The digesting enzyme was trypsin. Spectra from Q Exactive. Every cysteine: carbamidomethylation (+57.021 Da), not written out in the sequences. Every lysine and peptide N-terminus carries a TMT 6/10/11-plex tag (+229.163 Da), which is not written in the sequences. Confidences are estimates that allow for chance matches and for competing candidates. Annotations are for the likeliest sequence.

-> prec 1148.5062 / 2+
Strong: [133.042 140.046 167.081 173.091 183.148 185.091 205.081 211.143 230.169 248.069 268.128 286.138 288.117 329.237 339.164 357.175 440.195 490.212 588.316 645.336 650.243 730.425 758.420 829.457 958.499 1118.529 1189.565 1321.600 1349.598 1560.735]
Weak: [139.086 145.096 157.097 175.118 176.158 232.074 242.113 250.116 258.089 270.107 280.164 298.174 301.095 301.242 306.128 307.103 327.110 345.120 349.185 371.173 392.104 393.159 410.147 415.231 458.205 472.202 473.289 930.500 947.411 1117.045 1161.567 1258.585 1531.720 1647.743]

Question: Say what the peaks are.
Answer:
m/z 205.081: y2 +AD
m/z 306.128: y3 +T
m/z 393.159: y4 +S
m/z 490.212: y5 +P
m/z 650.243: y6 +C
m/z 947.411: y9 +PLS
m/z 329.237: b1 +V
m/z 473.289: b3 +GS
m/z 588.316: b4 +D
m/z 645.336: b5 +G
m/z 758.420: b6 +I
m/z 829.457: b7 +A
m/z 958.499: b8 +E
m/z 1118.529: b9 +C
m/z 1189.565: b10 +A
m/z 1349.598: b11 +C
m/z 288.117: y3-H2O
m/z 472.202: y5-H2O
m/z 301.242: a1
m/z 730.425: a6
m/z 930.500: a8
m/z 1161.567: a10
m/z 1321.600: a11
m/z 145.096: int. TA-CO
m/z 157.097: int. PS-CO
m/z 167.081: int. PS-H2O
m/z 173.091: int. TA
m/z 183.148: int. PL-CO
m/z 185.091: int. PS
m/z 211.143: int. PL
m/z 232.074: int. CA
m/z 248.069: int. SC
m/z 258.089: int. CP
m/z 280.164: int. PLS-H2O
m/z 286.138: int. DGI
m/z 298.174: int. PLS
m/z 327.110: int. SCP-H2O
m/z 345.120: int. SCP
m/z 357.175: int. DGIA
m/z 371.173: int. CPL
m/z 392.104: int. CAC
m/z 458.205: int. CPLS
m/z 133.042: C(cam) immonium
m/z 230.169: intact tag

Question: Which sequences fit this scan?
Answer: VGSDGIAECACPLSCPSTAD
Probability: 99%